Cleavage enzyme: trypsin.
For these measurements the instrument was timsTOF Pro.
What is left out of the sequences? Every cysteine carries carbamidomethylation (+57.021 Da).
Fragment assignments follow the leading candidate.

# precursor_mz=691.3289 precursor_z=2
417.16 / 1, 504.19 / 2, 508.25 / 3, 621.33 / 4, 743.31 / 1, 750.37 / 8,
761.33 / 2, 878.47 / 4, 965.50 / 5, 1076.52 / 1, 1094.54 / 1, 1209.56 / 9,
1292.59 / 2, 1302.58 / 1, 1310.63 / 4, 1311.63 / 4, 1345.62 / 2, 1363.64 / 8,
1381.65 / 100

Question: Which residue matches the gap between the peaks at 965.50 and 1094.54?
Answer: Peak-to-peak difference 129.04; matches glutamate (E), residue mass 129.04.

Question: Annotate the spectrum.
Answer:
b4 417.16
b5 504.19
y4 508.25
y5 621.33
b7-H2O 743.31
y6 750.37
b7 761.33
y7 878.47
y8 965.50
y9-H2O 1076.52
y9 1094.54
y10 1209.56
y11-H2O 1292.59
p 1381.65

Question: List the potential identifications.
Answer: ATDESKELFEGR, confident, 99%